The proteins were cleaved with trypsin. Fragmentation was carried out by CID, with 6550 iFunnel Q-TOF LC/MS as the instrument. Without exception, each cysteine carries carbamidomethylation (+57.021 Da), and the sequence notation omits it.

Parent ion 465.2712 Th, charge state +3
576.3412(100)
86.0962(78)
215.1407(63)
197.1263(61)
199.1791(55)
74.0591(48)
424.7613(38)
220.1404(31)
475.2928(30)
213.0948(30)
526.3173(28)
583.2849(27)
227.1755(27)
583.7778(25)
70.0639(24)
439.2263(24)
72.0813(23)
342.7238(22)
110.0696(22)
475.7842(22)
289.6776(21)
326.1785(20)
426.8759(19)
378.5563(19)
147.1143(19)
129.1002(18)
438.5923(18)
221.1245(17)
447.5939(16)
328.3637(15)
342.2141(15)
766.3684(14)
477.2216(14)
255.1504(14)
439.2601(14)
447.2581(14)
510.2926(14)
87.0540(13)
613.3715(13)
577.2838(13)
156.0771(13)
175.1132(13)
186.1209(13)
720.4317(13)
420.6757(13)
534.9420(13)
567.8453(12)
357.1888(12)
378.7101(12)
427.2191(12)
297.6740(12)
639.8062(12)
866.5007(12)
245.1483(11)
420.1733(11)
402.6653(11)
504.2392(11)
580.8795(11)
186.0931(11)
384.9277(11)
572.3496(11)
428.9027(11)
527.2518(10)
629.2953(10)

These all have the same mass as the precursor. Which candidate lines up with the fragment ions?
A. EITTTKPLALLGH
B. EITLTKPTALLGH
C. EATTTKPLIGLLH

A
Count of matched b and y ions: 8 for A, 6 for B and 4 for C.

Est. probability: 99%
What each peak is: 70.0639 = P immonium, 74.0591 = T immonium, 86.0962 = L/I immonium, 110.0696 = H immonium, 156.0771 = y1, 213.0948 = y2, 215.1407 = a2, 220.1404 = y4^2+, 326.1785 = y3, 424.7613 = y8^2+, 427.2191 = b4-H2O, 439.2601 = y4, 475.2928 = y9^2+, 510.2926 = y5, 576.3412 = y11^2+, 720.4317 = y7, 866.5007 = b8-H2O